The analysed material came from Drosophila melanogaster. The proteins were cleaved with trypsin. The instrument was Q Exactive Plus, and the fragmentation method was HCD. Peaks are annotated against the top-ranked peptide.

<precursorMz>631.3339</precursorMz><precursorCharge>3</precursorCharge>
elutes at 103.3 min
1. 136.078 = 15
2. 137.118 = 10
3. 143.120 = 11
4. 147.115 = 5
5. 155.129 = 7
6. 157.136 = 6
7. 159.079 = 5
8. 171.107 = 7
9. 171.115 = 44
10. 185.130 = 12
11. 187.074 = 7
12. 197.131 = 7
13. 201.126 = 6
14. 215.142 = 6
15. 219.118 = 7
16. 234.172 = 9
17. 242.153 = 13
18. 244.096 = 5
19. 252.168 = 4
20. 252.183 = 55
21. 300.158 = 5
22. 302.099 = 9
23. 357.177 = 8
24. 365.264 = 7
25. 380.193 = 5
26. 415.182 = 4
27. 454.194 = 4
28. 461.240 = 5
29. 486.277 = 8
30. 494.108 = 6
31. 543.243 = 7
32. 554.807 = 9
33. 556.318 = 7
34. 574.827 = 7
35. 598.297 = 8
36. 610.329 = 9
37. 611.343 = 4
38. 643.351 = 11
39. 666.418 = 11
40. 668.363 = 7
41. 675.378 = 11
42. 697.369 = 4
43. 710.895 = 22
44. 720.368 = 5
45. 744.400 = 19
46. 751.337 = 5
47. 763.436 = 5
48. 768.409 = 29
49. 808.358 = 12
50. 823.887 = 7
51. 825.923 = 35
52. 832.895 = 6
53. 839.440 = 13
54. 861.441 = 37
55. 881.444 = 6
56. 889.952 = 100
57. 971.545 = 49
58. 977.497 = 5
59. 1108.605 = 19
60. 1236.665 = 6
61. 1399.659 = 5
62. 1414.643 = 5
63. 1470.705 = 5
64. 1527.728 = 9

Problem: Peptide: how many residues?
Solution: Residue count: 17.

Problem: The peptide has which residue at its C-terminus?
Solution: K (lysine).

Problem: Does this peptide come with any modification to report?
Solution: Yes, report a heavy SILAC label on K17.

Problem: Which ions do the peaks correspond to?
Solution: imm Y (136.078) | y1-H2O (137.118) | a2 (143.120) | y1 (155.129) | b2 (171.115) | int AL (185.130) | y2-H2O (234.172) | b3 (242.153) | int GAD (244.096) | y2 (252.183) | int DAL (300.158) | int ADD (302.099) | b4 (357.177) | y3 (365.264) | int DDAL (415.182) | b5-H2O (454.194) | y8++ (486.277) | b6 (543.243) | y9++ (554.807) | y10-NH3++ (610.329) | y11++ (675.378) | y12++ (710.895) | int PYFAQL (720.368) | y13++ (768.409) | y14++ (825.923) | y15++ (861.441) | y16-NH3++ (881.444) | y16++ (889.952) | y8 (971.545) | y9 (1108.605) | y10 (1236.665) | b13 (1399.659) | b14 (1527.728)

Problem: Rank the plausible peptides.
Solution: LGADDALQHPYFAQLPK[Label:13C(6)15N(2)]
Confidence in the match: 99%
Not ruled out: none in contention